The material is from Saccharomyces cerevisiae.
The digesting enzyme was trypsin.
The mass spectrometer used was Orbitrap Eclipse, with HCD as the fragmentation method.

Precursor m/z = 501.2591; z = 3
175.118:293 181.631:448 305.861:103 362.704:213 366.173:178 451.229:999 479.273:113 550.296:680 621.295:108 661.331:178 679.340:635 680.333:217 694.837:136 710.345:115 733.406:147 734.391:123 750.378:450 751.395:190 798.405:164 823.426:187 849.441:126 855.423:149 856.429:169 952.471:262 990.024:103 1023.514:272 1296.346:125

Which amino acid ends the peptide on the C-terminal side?
R, that is, arginine.

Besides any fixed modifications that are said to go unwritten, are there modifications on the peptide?
Yes. The peptide carries the following: deamidation on N2.

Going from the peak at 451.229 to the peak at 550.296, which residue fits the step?
That is a gap of 99.067, so it matches valine (V) (residue mass 99.068).

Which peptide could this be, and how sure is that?
IN(deam)LHSSVAEVFER, 95%

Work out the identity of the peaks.
175.12	y(1)
366.17	int. N(deam)LH
451.23	y(3)
550.30	y(4)
661.33	y(5)-H2O
679.34	y(5)
694.84	y(12)^2
734.39	b(7)-H2O
750.38	y(6)
823.43	b(8)
849.44	y(7)
952.47	b(9)
1023.51	y(9)